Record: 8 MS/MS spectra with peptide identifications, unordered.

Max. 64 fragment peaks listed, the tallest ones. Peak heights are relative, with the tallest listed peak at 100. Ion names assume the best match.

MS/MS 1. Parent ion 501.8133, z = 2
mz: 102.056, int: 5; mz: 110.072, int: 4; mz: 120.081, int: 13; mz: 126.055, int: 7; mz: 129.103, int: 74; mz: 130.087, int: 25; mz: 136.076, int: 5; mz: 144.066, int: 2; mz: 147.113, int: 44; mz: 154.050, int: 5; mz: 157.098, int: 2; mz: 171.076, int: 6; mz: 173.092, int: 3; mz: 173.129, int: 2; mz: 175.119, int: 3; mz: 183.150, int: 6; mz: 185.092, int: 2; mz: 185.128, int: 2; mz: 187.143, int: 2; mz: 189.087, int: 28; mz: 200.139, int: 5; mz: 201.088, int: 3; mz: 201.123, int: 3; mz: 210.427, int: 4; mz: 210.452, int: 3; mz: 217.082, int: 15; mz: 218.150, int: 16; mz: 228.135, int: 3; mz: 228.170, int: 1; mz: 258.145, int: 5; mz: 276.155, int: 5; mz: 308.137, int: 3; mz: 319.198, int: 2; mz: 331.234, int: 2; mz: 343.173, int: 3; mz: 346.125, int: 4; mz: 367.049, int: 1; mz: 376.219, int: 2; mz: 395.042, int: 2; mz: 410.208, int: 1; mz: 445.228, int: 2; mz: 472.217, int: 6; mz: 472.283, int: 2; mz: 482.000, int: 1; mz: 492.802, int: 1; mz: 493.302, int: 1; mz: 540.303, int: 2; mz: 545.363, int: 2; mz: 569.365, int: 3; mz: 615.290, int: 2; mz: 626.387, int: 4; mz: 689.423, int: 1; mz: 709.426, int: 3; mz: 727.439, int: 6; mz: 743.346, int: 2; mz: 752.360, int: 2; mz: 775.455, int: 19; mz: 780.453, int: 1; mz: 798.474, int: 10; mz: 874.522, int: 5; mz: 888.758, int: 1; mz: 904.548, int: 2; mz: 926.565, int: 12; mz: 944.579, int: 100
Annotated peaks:
147.11: y1+ +K
218.15: y2+ +A
331.23: y3+ +L
545.36: y5+ +TL
775.46: y7+ +TE
874.52: y8+ +V
228.17: b2+ +KV
129.10: y1-H2O+
130.09: y1-NH3+
200.14: y2-H2O+
201.12: y2-NH3+
492.80: precursor-H2O++
493.30: precursor-NH3++
445.23: internal TETL
102.06: immonium E
What it could be: {"KVTETLLAK": "near certain, 99%"}
PTMs: none
Protein: Putative oxidoreductase YtkK (ytkK, O34308)
Observed mass: 1001.612 Da
Order not fixed by the main ion series: T3-E4, T5-L6

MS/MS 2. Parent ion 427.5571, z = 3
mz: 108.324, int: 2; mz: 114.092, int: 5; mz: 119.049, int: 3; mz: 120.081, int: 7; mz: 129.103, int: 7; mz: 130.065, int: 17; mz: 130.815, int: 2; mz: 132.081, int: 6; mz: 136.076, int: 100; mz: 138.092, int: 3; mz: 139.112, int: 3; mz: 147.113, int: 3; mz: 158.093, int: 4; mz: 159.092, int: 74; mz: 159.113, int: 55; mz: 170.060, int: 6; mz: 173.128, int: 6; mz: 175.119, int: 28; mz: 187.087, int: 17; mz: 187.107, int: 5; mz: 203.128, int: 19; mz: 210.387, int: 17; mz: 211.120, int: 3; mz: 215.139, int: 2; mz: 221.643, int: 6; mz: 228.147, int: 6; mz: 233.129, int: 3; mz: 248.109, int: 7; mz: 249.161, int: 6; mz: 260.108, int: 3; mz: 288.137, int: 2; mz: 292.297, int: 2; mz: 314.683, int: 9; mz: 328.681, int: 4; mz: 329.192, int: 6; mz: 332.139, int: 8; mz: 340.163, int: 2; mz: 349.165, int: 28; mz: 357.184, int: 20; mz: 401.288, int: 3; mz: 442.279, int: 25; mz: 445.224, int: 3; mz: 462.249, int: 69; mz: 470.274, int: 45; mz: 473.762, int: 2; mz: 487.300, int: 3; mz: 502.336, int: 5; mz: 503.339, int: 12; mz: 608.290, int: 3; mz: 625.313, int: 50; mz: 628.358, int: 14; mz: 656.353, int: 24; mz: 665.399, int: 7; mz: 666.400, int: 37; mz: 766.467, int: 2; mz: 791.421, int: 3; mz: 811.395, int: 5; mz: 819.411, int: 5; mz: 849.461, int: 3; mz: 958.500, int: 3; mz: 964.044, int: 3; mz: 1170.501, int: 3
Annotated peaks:
175.12: y1+ +R
349.17: y2+ +C[+71.0371]
462.25: y3+ +L
625.31: y4+ +Y
811.40: y5+ +W
228.15: b2+ +AR
357.18: b3+ +E
470.27: b4+ +I
656.35: b5+ +W
328.68: b5++
819.41: b6+ +Y
158.09: y1-NH3+
332.14: y2-NH3+
445.22: y3-NH3+
608.29: y4-NH3+
211.12: b2-NH3+
340.16: b3-NH3+
329.19: a3+
442.28: a4+
628.36: a5+
791.42: a6+
288.14: internal LC[+71.0371]
136.08: immonium Y
159.09: immonium W
What it could be: {"AREIWYLC[+71.0371]R": "very likely, 90%"}
Protein: 1,4-dihydroxy-2-naphthoyl-CoA synthase (menB, P23966)
Observed mass: 1279.649 Da

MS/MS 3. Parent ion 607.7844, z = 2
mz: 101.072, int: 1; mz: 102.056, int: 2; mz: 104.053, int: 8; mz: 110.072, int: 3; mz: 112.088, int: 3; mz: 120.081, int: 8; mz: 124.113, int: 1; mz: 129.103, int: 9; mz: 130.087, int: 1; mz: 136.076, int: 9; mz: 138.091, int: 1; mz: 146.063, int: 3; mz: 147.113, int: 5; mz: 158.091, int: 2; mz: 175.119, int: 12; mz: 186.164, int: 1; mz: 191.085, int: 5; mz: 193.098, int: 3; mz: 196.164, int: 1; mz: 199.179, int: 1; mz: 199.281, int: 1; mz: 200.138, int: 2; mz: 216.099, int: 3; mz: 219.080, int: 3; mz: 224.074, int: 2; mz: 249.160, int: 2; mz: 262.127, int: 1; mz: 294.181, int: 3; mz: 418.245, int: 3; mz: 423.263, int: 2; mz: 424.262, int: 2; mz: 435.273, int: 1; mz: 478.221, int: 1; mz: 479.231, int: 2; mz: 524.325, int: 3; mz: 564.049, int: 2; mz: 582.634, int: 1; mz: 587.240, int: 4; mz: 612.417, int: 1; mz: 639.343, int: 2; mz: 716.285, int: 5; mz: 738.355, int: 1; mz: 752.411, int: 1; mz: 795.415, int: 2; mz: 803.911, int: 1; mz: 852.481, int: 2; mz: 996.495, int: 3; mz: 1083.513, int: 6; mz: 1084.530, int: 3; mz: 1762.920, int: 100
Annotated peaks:
147.11: y1+ +K
423.26: y3+ +YL
639.34: y5+ +TD
752.41: y6+ +L
996.50: y8+ +ED
1083.51: y9+ +S
219.08: b2+ +MS
129.10: y1-H2O+
130.09: y1-NH3+
191.09: a2+
102.06: immonium E
104.05: immonium M
136.08: immonium Y
What it could be: {"MSEDLTDYLK": "near certain, 99%"}
PTMs: none
Protein: UvrABC system protein B (uvrB, P37954)
Observed mass: 1213.554 Da
Order not fixed by the main ion series: E3-D4, T6-D7, Y8-L9

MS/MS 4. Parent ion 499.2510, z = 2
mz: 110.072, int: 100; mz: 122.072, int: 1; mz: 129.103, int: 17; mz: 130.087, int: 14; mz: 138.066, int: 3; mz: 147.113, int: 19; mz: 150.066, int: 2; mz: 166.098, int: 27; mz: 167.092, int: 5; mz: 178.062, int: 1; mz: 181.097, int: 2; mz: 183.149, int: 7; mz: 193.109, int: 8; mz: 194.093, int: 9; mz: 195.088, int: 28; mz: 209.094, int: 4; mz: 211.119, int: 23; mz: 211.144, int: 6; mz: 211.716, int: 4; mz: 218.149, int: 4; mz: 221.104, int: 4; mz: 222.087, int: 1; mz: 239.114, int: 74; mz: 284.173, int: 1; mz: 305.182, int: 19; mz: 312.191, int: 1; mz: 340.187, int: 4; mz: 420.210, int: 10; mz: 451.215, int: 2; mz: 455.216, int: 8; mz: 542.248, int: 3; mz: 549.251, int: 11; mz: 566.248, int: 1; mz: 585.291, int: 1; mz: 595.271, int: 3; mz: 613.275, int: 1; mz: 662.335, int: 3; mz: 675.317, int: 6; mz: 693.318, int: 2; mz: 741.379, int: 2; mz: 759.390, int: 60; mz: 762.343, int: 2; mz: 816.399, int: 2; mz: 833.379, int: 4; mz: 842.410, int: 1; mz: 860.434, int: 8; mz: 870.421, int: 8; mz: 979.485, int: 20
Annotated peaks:
147.11: y1+ +K
218.15: y2+ +A
305.18: y3+ +S
420.21: y4+ +D
549.25: y5+ +E
662.34: y6+ +I
759.39: y7+ +P
860.43: y8+ +T
239.11: b2+ +HT
693.32: b6+
129.10: y1-H2O+
130.09: y1-NH3+
741.38: y7-H2O+
221.10: b2-H2O+
675.32: b6-H2O+
762.34: b7-H2O+
833.38: b8-H2O+
211.12: a2+
183.15: internal PI-CO
211.14: internal PI
312.19: internal TPI
340.19: internal PIE
455.22: internal PIED
542.25: internal PIEDS
110.07: immonium H
What it could be: {"HTPIEDSAK": "near certain, 99%"}
PTMs: none
Protein: Gluconokinase (gntK, P12011)
Observed mass: 996.487 Da
Order not fixed by the main ion series: none

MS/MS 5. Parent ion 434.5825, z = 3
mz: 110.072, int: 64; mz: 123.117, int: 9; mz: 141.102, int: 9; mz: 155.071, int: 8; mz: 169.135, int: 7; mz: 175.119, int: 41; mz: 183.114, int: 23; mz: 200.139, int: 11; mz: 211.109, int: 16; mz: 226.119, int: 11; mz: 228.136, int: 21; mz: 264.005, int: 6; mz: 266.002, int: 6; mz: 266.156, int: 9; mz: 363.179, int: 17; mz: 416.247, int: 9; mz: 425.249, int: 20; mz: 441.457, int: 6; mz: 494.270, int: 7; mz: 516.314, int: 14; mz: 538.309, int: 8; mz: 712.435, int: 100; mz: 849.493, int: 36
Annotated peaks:
175.12: y1+ +R
516.31: y4+ +LID
712.44: y6+ +PV
849.49: y7+ +H
425.25: y7++
228.14: b2+ +IN
416.25: y7-H2O++
211.11: b2-NH3+
200.14: a2+
226.12: internal PQ
363.18: internal PQH
110.07: immonium H
What it could be: {"INPQHPVLIDR": "near certain, 99%"}
PTMs: none
Protein: Carbamoyl phosphate synthase pyrimidine-specific large chain (pyrAB, P25994)
Observed mass: 1300.726 Da
Order not fixed by the main ion series: I1-N2, P3-Q4, P6-V7, L8-D10

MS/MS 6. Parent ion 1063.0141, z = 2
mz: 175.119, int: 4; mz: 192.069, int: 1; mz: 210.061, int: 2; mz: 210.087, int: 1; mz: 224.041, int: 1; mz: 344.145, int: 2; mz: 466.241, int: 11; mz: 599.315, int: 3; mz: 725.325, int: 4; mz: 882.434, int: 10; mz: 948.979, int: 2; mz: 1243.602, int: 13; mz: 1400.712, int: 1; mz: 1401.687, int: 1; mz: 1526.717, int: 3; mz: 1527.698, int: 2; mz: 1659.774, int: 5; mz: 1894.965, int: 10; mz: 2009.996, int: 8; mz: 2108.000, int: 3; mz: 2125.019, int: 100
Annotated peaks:
175.12: y1+ +R
466.24: y3+ +QY
725.33: y6+ +GSD
1243.60: y10+
1526.72: y13+ +PAD
1894.97: y16+ +LVR
2010.00: y17+ +D
344.15: b3+ +DDL
599.32: b5+ +VR
882.43: b8+ +PAD
1400.71: b12+
1659.77: b15+ +GSD
2125.02: precursor+
What it could be: {"DDLVRPADLYLEGSDQYR": "very likely, 90%"}
PTMs: none
Protein: Isoleucine--tRNA ligase (ileS, Q45477)
Observed mass: 2124.014 Da
Order not fixed by the main ion series: V4-R5, P6-D8, L9-E12, G13-D15, Q16-Y17

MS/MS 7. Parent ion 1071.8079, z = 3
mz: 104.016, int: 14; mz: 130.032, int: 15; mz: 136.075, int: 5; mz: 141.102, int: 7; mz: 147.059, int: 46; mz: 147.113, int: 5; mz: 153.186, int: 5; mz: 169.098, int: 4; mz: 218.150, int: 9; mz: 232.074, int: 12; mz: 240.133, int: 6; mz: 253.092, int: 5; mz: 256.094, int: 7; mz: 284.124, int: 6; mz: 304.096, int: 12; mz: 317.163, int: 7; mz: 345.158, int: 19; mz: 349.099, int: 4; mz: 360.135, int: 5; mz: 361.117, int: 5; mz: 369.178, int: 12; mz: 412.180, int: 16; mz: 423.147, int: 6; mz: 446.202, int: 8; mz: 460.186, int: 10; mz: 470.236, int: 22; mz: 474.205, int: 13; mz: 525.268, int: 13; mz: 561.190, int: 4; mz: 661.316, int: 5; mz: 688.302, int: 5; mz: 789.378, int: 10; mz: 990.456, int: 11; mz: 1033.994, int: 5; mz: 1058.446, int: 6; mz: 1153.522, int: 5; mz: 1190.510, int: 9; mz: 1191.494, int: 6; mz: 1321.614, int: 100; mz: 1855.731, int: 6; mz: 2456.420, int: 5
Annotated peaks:
147.11: y1+ +K
218.15: y2+ +A
470.24: y4+ +HD
789.38: y7+ +GYV
990.46: y9+ +NS
1153.52: y10+ +Y
1321.61: y12+ +PA
661.32: y12++
345.16: b3+ +LGC[+71.0371]
474.21: b4+ +E
688.30: b6+ +VD
317.16: a3+
141.10: internal PA-CO
169.10: internal PA
232.07: internal GC[+71.0371]
253.09: internal HD
284.12: internal PEG
304.10: internal C[+71.0371]E
349.10: internal C[+71.0371]C[+71.0371]
360.14: internal C[+71.0371]GQ
361.12: internal GC[+71.0371]E
412.18: internal PEGQ
446.20: internal PAYN
460.19: internal GC[+71.0371]EV
525.27: internal PEGQI
136.08: immonium Y
What it could be: {"LGC[+71.0371]EVDFPEGQIC[+71.0371]C[+71.0371]GQPAYNSGYVHDAK": "very likely, 90%"}
Protein: Lactate utilization protein A (lutA, O07020)
Observed mass: 3212.402 Da

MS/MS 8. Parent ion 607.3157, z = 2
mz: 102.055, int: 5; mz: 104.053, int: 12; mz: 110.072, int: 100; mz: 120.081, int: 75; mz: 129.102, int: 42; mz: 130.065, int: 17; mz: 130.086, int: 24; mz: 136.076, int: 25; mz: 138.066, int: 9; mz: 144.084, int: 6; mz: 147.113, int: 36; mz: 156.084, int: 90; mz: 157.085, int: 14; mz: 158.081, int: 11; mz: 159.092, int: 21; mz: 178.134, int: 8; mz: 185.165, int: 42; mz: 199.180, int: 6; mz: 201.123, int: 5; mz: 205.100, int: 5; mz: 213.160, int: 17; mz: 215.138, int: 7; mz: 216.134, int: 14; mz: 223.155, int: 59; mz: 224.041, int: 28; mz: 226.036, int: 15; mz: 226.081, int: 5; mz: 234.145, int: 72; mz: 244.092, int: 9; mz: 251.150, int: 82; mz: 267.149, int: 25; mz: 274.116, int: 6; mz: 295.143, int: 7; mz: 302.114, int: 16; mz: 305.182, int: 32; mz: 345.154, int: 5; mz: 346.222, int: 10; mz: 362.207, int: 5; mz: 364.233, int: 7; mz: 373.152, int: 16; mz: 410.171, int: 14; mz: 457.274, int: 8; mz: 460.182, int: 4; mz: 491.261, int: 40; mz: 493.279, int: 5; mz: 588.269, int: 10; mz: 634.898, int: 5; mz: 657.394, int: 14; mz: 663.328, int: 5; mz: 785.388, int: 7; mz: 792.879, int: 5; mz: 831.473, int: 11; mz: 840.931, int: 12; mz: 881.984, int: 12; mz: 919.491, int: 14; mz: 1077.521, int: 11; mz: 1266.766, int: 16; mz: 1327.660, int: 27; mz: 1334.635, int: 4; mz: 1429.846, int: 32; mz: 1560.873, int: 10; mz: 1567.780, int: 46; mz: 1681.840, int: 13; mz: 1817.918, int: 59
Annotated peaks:
147.11: y1+ +K
362.21: y3+ +SQ
657.39: y6+ +PVV
919.49: y8+ +DF
295.14: b2+ +FF
410.17: b3+ +D
129.10: y1-H2O+
130.09: y1-NH3+
267.15: a2+
120.08: immonium F
What it could be: {"FFDFPVVSQK": "very likely, 95%", "FFDFPVVQSK": "long shot, 5%"}
Two adjacent residues could be the other way round.
PTMs: none
Protein: Transcriptional regulatory protein GlnL (glnL, P40759)
Observed mass: 1212.617 Da
Order not fixed by the main ion series: P5-V7, S8-Q9

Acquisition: The biological material was derived from Bacillus subtilis subsp. subtilis str. 168. The digestion used trypsin. Mass spectrometer used: Q Exactive.